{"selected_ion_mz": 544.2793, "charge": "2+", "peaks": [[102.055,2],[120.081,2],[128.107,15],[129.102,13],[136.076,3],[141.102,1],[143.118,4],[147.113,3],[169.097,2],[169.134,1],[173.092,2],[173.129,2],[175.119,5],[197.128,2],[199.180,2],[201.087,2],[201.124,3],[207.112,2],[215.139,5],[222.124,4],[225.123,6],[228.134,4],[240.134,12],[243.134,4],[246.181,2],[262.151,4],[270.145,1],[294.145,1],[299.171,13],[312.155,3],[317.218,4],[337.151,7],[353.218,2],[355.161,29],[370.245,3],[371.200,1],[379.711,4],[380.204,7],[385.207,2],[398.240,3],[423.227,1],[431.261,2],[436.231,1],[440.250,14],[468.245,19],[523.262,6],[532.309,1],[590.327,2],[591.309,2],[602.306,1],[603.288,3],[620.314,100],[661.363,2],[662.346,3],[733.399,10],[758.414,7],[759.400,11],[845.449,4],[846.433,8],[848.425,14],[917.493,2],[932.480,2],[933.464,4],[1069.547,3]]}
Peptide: [Gln->pyro-Glu]-QKDLPSNFR, 0.99
Mods: cyclisation to pyroglutamate on the N-terminus
Formula: C48H74N14O15
Theoretical neutral mass: 1086.5458 Da
Neutral mass: 1086.544 Da
Residues whose order the peaks leave open: Q1-K2, N7-F8
Explained peaks: 120.08 is Imm-F; 175.12 is y_1; 222.12 is b_2-H2O; 240.13 is b_2; 337.15 is b_3-H2O; 355.16 is b_3; 436.23 is y_3; 440.25 is a_4; 468.25 is b_4; 523.26 is y_4; 602.31 is y_5-H2O; 603.29 is y_5-NH3; 620.31 is y_5; 733.40 is y_6; 848.43 is y_7

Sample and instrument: The sample was obtained from Nicotiana benthamiana. The sample: material: leaf nuclear fractions and isolated Cajal bodies; extract: fluorescence-activated sorted nuclei and particles, crosslink reversed; method: label-free, Orbitrap Exploris 480, top20 HCD; pooled peak list. Cleaved with trypsin. Fragment peaks have been charge-reduced to 1+ wherever their charge could be determined.